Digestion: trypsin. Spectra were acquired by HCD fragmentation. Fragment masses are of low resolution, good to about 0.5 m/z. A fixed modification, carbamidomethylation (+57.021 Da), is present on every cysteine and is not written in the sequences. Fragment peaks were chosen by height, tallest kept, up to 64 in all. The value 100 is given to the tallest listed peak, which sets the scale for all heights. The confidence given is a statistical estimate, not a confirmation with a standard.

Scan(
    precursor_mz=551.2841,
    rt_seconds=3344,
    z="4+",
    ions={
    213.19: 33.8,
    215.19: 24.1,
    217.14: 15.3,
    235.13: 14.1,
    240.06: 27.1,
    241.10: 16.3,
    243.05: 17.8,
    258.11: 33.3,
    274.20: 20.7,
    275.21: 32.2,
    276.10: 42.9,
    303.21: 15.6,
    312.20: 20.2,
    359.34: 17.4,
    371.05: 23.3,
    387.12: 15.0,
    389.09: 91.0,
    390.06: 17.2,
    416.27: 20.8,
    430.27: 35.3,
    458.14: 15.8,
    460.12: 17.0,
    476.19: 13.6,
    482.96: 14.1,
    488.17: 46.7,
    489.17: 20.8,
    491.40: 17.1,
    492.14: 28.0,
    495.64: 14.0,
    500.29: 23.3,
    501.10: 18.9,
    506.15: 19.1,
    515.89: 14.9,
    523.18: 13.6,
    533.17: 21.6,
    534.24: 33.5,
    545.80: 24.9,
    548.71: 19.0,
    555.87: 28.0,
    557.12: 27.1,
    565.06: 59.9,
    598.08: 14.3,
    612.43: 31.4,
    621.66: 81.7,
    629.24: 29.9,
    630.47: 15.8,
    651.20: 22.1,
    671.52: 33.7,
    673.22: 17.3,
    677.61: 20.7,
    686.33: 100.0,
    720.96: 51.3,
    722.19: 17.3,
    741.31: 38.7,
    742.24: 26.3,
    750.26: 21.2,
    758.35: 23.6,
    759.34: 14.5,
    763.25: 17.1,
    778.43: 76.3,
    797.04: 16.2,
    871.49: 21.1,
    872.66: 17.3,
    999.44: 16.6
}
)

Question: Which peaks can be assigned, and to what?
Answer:
y2 +RK	303.21
y3 +L	416.27
y5 +NV	629.24
y6 +E	758.35
y7 +L	871.49
y8 +Q	999.44
y9^2+ +E	565.06
y10^2+ +L	621.66
y12^2+ +QE	750.26
b2 +CD	276.10
b3 +L	389.09
b4 +V	488.17
b5-H2O	557.12
b13-H2O^2+	778.43
y4^2+ or b2-H2O	258.11
b3-H2O or y9-H2O^3+	371.05
y8^2+ or y12^3+	500.29
y11^2+ or b6-H2O	686.33
b3 isotope	390.06
b4 isotope	489.17
y6 isotope	759.34

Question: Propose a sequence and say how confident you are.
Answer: CDLVSEQELEQLENVLRK
Chance of being right: 99%